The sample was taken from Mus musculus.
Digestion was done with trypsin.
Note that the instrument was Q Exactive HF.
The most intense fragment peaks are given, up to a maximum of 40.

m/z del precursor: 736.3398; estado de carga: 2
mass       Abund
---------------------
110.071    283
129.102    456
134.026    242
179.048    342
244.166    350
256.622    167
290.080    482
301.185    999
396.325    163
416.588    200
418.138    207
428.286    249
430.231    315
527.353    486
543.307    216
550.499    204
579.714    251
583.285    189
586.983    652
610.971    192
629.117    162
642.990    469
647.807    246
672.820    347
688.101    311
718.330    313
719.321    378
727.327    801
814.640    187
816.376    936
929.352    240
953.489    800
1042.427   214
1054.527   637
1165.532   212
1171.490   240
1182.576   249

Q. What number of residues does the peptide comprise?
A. Number of residues: 12.

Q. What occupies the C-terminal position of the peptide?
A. Lysine, written K.

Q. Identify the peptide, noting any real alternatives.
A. C(+57.02)Q(+0.98)QTHC(+57.02)IIEGPK
P(correct): 99%

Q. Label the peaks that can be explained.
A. Imm-H at 110.071; y(1)-H2O at 129.102; y(2) at 244.166; b(2) at 290.080; y(3) at 301.185; b(3) at 418.138; y(4) at 430.231; y(5) at 543.307; y(10)-NH3++ at 583.285; y(11)-NH3++ at 647.807; parent-H2O++ at 727.327; b(7) at 929.352; y(8) at 953.489; b(8) at 1042.427; y(9) at 1054.527; b(9) at 1171.490; y(10) at 1182.576

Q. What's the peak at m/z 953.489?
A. The signal at m/z 953.489 is annotated y(8): the last 8 residues (HCIIEGPK), charge 1+.

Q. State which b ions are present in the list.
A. b2, b3, b7, b8 and b9.

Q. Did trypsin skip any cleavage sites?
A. No missed sites.